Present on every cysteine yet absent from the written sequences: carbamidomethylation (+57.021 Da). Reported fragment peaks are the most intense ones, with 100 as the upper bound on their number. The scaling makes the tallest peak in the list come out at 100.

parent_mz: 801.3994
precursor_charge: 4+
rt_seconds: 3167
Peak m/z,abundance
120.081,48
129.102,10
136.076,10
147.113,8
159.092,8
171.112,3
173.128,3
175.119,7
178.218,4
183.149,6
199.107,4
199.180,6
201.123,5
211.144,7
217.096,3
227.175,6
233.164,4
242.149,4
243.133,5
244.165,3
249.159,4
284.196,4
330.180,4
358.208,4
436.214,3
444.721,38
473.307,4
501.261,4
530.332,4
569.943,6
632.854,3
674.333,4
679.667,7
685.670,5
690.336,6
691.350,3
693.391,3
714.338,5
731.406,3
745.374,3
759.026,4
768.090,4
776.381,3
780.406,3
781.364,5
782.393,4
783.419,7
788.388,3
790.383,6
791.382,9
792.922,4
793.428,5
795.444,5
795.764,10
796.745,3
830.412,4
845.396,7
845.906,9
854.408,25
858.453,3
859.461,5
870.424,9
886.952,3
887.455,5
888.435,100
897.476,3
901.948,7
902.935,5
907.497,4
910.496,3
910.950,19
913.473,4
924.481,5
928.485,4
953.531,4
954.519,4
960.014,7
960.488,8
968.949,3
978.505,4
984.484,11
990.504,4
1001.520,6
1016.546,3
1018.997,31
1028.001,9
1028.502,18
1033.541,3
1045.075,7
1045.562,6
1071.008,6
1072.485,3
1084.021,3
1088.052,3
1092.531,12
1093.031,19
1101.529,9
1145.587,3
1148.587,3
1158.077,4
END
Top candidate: EQASIDRLPDHSMVQIFSFLPTNQLCR
Confidence: 0.90
Mods: only the fixed ones
Intensity explained: 59%
Backbone bonds with an ion: 11 of 26
Order not fixed by the main ion series: E1-L8, P9-V14, N23-C26
Labelled peaks: [(120.081, "F immonium"), (171.112, "int(PT-CO)"), (173.128, "int(SI-CO)"), (175.119, "y1"), (183.149, "int(LP-CO)"), (199.107, "int(PT)"), (201.123, "int(SI)"), (211.144, "int(LP)"), (242.149, "int(QI)"), (444.721, "y7++"), (501.261, "y8++"), (569.943, "b15+++"), (685.670, "b18+++"), (690.336, "y5"), (790.383, "b14++"), (791.382, "y6"), (845.396, "b15-H2O++"), (854.408, "b15++"), (870.424, "y7-H2O"), (888.435, "y7"), (901.948, "b16-H2O++"), (910.950, "b16++"), (913.473, "b8"), (984.484, "b17++"), (1001.520, "y8"), (1018.997, "b18-H2O++"), (1028.001, "b18++"), (1028.502, "b18++ M+1"), (1092.531, "b19-H2O++"), (1093.031, "b19-NH3++"), (1101.529, "b19++"), (1148.587, "y9"), (1158.077, "b20++")]

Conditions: Sample details: run type: standard. Fragmentation | HCD. These are synthetic peptides, not a digest.